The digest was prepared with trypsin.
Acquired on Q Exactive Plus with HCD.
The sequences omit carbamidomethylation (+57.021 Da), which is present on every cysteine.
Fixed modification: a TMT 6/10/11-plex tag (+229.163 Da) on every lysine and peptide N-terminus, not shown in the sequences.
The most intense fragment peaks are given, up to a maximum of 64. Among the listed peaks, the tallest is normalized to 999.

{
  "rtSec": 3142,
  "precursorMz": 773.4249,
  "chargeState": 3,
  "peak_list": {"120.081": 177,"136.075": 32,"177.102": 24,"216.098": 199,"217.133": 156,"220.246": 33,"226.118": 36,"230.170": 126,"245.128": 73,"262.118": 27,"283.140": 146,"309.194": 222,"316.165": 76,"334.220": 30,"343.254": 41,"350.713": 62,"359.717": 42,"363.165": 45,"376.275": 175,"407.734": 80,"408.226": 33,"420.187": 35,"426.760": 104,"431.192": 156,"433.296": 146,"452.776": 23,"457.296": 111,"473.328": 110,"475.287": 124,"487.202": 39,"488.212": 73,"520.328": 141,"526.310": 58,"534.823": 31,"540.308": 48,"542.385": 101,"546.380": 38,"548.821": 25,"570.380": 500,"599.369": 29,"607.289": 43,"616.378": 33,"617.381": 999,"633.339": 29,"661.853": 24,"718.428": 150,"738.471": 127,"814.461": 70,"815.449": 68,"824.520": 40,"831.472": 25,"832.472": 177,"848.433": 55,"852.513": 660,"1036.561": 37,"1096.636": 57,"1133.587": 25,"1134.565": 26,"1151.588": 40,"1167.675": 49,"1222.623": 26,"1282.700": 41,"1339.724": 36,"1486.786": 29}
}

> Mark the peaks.
120.08 is imm. F, 216.10 is internal NT, 217.13 is internal PF-CO, 230.17 is intact tag, 245.13 is internal PF, 262.12 is internal FN, 283.14 is internal PAN, 309.19 is y4++, 316.17 is internal PFA, 343.25 is b1, 350.71 is y5-H2O++, 359.72 is y5++, 363.17 is internal FNT, 376.28 is y1, 407.73 is y6-H2O++, 408.23 is y6-NH3++, 420.19 is internal GFNT, 431.19 is internal PFAD, 433.30 is y2, 457.30 is b2, 488.21 is internal PFADG, 520.33 is y3, 542.39 is a3, 570.38 is b3, 599.37 is y4-H2O, 617.38 is y4, 718.43 is y5, 738.47 is b5, 814.46 is y6-H2O, 815.45 is y6-NH3, 824.52 is a6, 832.47 is y6, 852.51 is b6, 1036.56 is y8, 1096.64 is b8, 1133.59 is y9-H2O, 1134.57 is y9-NH3, 1151.59 is y9, 1167.68 is b9, 1222.62 is y10, 1282.70 is b10, 1339.72 is b11, 1486.79 is b12

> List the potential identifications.
LNIPANPFADGFNTPSGK - very strong